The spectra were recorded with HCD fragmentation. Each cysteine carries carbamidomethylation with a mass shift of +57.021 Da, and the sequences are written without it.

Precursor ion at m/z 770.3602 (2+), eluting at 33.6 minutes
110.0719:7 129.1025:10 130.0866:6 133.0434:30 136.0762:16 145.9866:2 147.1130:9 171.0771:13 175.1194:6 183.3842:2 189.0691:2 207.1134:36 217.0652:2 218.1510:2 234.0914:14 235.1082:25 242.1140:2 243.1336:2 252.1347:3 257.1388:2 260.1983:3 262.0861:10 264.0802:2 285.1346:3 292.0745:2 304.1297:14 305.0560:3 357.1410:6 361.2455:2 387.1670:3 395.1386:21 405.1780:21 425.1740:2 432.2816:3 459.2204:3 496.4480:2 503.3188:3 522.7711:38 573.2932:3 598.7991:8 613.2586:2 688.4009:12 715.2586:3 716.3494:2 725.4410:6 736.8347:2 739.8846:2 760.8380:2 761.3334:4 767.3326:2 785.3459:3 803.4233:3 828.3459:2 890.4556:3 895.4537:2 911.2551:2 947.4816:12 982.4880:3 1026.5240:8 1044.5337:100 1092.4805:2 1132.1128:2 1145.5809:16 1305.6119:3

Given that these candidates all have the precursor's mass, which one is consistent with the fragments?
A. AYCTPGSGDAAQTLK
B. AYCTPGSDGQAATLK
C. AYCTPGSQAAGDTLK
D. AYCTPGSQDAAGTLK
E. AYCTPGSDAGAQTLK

B

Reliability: near certain, 99%
Fragment matches: 129.1025 y1-H2O, 130.0866 y1-NH3, 133.0434 imm(C(cam)), 136.0762 imm(Y), 147.1130 y1, 207.1134 a2, 234.0914 int CT-CO, 235.1082 b2, 242.1140 int PGS, 260.1983 y2, 262.0861 int CT, 357.1410 int PGSD, 361.2455 y3, 395.1386 b3, 432.2816 y4, 503.3188 y5, 522.7711 y11++, 573.2932 y12++, 688.4009 y7, 803.4233 y8, 890.4556 y9, 947.4816 y10, 1026.5240 y11-H2O, 1044.5337 y11, 1145.5809 y12, 1305.6119 y13